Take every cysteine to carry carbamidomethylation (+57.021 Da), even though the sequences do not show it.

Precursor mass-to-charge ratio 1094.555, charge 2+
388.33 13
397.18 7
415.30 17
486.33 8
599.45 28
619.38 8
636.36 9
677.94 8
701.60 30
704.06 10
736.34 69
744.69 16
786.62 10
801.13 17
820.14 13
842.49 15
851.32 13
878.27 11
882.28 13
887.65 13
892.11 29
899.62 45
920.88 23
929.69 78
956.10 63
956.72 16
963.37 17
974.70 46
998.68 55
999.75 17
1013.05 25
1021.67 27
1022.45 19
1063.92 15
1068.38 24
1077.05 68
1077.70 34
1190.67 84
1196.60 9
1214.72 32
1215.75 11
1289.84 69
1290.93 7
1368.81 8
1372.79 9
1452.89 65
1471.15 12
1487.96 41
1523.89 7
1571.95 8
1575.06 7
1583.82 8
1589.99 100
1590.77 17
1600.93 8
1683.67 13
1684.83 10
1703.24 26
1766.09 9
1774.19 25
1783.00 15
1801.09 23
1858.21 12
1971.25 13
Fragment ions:
388.33 y(4)
701.60 y(7) +LTV
974.70 y(10) +GTD
1190.67 y(12) +SE
1289.84 y(13) +V
1452.89 y(14) +Y
1589.99 y(15) +H
1703.24 y(16) +L
1774.19 y(17) +A
887.65 y(17)++
956.10 y(18)++ +H
415.30 b(3) +NYH
486.33 b(4) +A
599.45 b(5) +L
736.34 b(6) +H
899.62 b(7) +Y
998.68 b(8) +V
1214.72 b(10) +SE
1372.79 b(12) +GT
1487.96 b(13) +D
744.69 b(13)++
1600.93 b(14) +L
801.13 b(14)++
1801.09 b(16) +TV
929.69 b(17)++ +G
1971.25 b(18) +L
1021.67 b(19)++ +A
956.72 y(10)-H2O
1571.95 y(15)-H2O
786.62 y(15)-H2O++
397.18 b(3)-H2O
677.94 b(12)-H2O++
1583.82 b(14)-NH3
1783.00 b(16)-H2O
999.75 b(8) isotope
1215.75 b(10) isotope
1290.93 y(13) isotope
Peptide: NYHALHYVSEGTDLTVGLAK (very strong)
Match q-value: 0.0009; Protein match: Aminopeptidase PepS (pepS, A0A0H3K9D2); Protein positions: 211-230; Protein's organism: Staphylococcus aureus; Observed mass: 2187.095 Da

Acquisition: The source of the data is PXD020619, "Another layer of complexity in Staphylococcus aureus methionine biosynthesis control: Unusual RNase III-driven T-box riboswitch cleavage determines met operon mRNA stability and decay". Material from Staphylococcus aureus subsp. aureus str. Newman was analysed. Sample details: strain: Newman; material: cells; medium: chemically defined medium without methionine; treatment: methionine addition after methionine deprivation; dose: 10 mM methionine. Cleavage enzyme: trypsin. Fragment masses are of low resolution, good to about 0.5 m/z.